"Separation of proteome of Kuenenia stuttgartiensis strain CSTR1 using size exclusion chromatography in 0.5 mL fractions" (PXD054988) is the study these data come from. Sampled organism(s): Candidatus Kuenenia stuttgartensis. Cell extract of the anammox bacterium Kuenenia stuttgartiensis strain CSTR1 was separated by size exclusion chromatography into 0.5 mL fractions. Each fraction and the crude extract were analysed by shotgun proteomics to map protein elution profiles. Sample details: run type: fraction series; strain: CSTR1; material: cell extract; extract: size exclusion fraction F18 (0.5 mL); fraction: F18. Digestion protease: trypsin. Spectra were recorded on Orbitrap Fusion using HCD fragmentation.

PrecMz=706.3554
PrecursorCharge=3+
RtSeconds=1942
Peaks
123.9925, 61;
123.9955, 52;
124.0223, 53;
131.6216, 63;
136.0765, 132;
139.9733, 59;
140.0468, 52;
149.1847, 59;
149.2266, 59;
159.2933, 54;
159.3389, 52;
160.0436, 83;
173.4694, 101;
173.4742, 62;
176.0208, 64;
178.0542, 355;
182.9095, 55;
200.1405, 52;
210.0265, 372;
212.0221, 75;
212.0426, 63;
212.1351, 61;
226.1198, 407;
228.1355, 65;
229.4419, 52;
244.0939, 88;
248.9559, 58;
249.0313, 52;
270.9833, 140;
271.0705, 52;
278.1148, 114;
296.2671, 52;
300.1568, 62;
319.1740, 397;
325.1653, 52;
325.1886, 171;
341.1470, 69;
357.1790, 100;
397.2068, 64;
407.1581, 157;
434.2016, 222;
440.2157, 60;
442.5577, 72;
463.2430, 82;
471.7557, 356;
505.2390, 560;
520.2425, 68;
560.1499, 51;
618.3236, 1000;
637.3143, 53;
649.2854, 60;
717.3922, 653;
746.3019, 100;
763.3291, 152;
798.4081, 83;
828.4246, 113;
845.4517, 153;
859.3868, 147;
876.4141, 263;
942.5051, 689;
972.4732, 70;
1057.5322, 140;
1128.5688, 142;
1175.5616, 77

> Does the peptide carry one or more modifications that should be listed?
No modifications to list.

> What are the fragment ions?
319.1740 [y_3 +SGR], 434.2016 [y_4 +D], 505.2390 [y_5 +A], 618.3236 [y_6 +I], 717.3922 [y_7 +V], 845.4517 [y_8 +Q], 942.5051 [y_9 +P], 471.7557 [y_9²⁺], 1057.5322 [y_10 +D], 1128.5688 [y_11 +A], 278.1148 [b_2 +YN], 407.1581 [b_3 +E], 520.2425 [b_4 +L], 649.2854 [b_5 +E], 763.3291 [b_6 +N], 876.4141 [b_7 +L], 1175.5616 [b_10 +LAD], 828.4246 [y_8-NH3], 463.2430 [y_9-NH3²⁺], 746.3019 [b_6-NH3], 859.3868 [b_7-NH3], 972.4732 [b_8-NH3], 200.1405 [internal NL-CO], 226.1198 [internal PQ], 228.1355 [internal NL], 244.0939 [internal NE], 300.1568 [internal LAD], 325.1886 [internal PQV], 341.1470 [internal DPQ], 357.1790 [internal NEL], 397.2068 [internal LADP], 440.2157 [internal DPQV], 136.0765 [imm Y]

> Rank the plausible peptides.
YNELENLLADPQVIADSGR
ID confidence: 99%
Competing matches: none in contention

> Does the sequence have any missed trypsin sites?
None were missed.